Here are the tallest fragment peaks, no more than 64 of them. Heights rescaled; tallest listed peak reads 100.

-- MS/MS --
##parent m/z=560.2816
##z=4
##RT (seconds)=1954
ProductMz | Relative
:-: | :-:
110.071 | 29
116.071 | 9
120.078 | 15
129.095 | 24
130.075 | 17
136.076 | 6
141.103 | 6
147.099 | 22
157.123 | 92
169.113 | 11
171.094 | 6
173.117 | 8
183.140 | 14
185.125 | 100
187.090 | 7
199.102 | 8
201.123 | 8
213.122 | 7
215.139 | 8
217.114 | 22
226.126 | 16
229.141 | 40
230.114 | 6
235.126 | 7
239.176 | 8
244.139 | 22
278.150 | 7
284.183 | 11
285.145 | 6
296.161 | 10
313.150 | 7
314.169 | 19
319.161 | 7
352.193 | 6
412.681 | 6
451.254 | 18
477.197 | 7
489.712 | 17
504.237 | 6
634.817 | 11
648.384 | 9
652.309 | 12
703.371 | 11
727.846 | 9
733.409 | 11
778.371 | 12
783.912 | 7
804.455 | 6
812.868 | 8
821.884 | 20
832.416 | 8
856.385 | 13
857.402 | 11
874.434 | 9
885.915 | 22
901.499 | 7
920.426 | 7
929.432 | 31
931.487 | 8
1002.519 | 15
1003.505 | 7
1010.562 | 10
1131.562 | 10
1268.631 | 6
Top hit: ALVPSGASTGEHEAVELRDGDK
Probability: 0.99
Mods: none
Molecular formula: C93H152N28O36
Monoisotopic mass: 2237.0924 Da
Fragment ions: 110.071 immonium H | 185.125 b2 | 235.126 y6^3 | 313.150 internal PSGA | 319.161 y3 | 352.193 y6^2 | 634.817 y11^2 | 652.309 y19^3 | 703.371 y6 | 727.846 y13^2 | 778.371 y14^2 | 821.884 y15^2 | 832.416 y7 | 857.402 y16^2 | 885.915 y17^2 | 920.426 y18-H2O^2 | 929.432 y18^2 | 931.487 y8 | 1002.519 y9 | 1131.562 y10 | 1268.631 y11

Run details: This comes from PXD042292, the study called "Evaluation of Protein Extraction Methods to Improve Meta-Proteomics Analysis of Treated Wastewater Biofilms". The protein sample was treated with trypsin for digestion. The data come from Q Exactive HF.